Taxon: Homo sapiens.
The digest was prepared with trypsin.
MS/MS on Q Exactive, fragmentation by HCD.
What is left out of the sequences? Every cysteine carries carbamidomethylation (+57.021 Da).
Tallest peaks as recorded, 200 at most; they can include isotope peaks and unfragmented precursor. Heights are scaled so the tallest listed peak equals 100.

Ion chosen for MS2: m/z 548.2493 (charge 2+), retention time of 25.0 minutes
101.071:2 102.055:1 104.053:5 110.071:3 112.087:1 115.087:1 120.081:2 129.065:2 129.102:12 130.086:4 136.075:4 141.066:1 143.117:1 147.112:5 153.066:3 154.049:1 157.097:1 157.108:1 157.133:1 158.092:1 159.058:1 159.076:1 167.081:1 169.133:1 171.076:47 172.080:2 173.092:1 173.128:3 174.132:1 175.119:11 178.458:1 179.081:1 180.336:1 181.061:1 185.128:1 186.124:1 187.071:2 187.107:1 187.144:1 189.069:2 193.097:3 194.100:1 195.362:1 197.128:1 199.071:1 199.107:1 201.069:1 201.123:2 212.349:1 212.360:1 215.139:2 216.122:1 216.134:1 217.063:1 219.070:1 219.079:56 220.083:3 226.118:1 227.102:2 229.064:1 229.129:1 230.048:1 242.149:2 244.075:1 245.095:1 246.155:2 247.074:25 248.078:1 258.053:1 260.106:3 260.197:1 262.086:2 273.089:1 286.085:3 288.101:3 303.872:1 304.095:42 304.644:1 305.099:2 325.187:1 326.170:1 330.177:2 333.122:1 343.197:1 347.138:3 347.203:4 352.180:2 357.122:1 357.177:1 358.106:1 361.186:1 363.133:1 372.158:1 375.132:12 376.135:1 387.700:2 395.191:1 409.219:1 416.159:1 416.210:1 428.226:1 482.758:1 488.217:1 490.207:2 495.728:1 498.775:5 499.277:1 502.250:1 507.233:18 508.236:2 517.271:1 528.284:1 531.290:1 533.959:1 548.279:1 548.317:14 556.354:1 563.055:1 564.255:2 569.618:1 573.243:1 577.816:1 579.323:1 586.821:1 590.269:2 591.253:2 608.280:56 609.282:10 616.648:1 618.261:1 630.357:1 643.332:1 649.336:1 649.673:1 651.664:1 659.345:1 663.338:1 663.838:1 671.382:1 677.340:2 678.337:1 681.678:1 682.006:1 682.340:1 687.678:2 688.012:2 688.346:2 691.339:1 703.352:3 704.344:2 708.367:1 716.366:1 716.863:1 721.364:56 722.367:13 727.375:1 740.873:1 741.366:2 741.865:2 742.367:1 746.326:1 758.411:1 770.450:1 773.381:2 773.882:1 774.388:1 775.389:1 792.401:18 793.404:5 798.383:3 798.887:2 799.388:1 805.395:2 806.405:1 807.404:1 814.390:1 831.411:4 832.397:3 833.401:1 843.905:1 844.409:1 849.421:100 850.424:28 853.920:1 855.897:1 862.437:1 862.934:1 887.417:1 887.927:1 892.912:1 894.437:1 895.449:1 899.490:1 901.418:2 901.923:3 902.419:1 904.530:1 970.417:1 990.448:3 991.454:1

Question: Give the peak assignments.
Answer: {"175.119": "y1", "246.155": "y2", "347.203": "y3", "507.233": "y4", "608.280": "y5", "304.644": "y5^2", "721.364": "y6", "361.186": "y6^2", "792.401": "y7", "849.421": "y8", "247.074": "b2", "304.095": "b3", "375.132": "b4", "488.217": "b5", "157.108": "y1-H2O", "158.092": "y1-NH3", "229.129": "y2-NH3", "330.177": "y3-NH3", "490.207": "y4-NH3", "590.269": "y5-H2O", "591.253": "y5-NH3", "703.352": "y6-H2O", "704.344": "y6-NH3", "352.180": "y6-H2O^2", "387.700": "y7-H2O^2", "831.411": "y8-H2O", "832.397": "y8-NH3", "416.210": "y8-H2O^2", "229.064": "b2-H2O", "286.085": "b3-H2O", "357.122": "b4-H2O", "219.079": "a2", "347.138": "a4", "101.071": "int. GA-CO", "129.065": "int. GA", "157.133": "int. AL-CO", "173.092": "int. TA", "185.128": "int. AL", "187.144": "int. LT-CO", "189.069": "int. MG", "197.128": "int. LT-H2O", "215.139": "int. LT", "242.149": "int. GAL", "244.075": "int. TC-H2O", "260.106": "int. MGA", "262.086": "int. TC", "333.122": "int. CTA", "343.197": "int. GALT", "363.133": "int. TCT", "104.053": "imm M", "112.087": "imm R-NH3", "220.083": "a2 iso1", "248.078": "b2 iso1", "305.099": "b3 iso1", "376.135": "b4 iso1", "508.236": "y4 iso1", "609.282": "y5 iso1", "722.367": "y6 iso1", "793.404": "y7 iso1", "833.401": "y8-NH3 iso1", "850.424": "y8 iso1"}

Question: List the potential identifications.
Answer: DMGALTCTAR - 0.99

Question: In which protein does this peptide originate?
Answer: Striated muscle preferentially expressed protein kinase (SPEG, Q15772), residues 1458 to 1467.

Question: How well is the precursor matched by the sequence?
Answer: Theory gives m/z 548.2497; the error is then -0.7 ppm.

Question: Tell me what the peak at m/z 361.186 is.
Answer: The identity of the m/z 361.186 peak is y6^2: the last 6 residues (LTCTAR), charge 2+.